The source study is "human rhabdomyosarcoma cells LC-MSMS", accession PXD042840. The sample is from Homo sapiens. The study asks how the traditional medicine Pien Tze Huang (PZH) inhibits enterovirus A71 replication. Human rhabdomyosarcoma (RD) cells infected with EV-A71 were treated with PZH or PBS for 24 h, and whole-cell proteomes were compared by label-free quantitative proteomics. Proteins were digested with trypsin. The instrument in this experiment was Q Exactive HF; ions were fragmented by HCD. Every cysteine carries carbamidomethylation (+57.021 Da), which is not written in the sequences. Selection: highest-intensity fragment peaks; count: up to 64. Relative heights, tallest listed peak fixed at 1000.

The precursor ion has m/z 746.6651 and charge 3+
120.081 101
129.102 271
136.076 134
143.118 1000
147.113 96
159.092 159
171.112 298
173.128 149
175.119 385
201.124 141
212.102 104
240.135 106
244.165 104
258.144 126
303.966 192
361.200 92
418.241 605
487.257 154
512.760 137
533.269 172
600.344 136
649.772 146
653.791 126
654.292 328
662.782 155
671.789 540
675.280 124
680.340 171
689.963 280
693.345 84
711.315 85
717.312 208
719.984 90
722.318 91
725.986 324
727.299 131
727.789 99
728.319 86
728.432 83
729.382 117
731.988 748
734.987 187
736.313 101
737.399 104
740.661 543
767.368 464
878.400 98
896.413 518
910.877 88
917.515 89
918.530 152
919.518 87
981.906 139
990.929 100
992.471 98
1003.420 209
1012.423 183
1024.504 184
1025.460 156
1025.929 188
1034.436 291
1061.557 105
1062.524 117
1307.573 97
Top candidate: GLSEDTTEETLKESFDGSVR, carrying a calcium ion in place of two protons (+37.947 Da) at an undetermined site
Probability: 40%
Fragment matches:
175.119: y1 +R
418.241: y4 +GSV
533.269: y5 +D
680.340: y6 +F
767.368: y7 +S
896.413: y8 +E
1024.504: y9 +K
512.760: y9++
990.929: y17++
1034.436: y18++ +S
689.963: y18+++
171.112: b2 +GL
258.144: b3 +S
671.789: b12++
736.313: b13++ +E
910.877: b16++ +SFD
878.400: y8-H2O
981.906: y17-H2O++
1025.929: y18-NH3++
240.135: b3-H2O
662.782: b12-H2O++
727.299: b13-H2O++
727.789: b13-NH3++
143.118: a2
740.661: p-H2O+++
173.128: int(LS-CO)
201.124: int(LS)
120.081: immonium F